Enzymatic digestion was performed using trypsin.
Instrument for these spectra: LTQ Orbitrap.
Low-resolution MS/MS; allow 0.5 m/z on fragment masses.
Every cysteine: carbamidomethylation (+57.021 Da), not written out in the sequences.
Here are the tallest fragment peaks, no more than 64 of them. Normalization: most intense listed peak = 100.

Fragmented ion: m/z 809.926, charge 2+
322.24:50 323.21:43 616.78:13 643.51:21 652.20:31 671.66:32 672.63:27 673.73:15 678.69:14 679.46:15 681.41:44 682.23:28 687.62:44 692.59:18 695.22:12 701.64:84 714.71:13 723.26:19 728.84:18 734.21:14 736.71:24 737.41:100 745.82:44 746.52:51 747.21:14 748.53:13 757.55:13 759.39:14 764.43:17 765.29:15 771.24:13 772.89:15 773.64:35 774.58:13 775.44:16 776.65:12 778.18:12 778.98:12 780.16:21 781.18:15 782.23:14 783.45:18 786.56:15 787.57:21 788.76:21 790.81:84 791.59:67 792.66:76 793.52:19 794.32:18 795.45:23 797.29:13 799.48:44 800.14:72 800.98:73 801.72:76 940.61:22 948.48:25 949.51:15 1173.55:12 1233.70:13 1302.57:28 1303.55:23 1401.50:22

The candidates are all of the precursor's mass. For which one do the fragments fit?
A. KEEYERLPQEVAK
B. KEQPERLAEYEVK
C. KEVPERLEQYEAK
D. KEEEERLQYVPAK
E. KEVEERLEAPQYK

Candidate A. Compare the matched b and y ions: 13 for A, 5 for B, 5 for C, 7 for D and 4 for E.

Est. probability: 0.99
Assigned peaks: y10²⁺ at 616.78, y6 at 671.66, b5 at 679.46, y11²⁺ at 681.41, b11²⁺ at 701.64, y12²⁺ at 745.82, parent-H2O²⁺ at 800.98, y8 at 940.61, b7 at 948.48, b7+i at 949.51, b9 at 1173.55, b10 at 1302.57, b10+i at 1303.55, b11 at 1401.50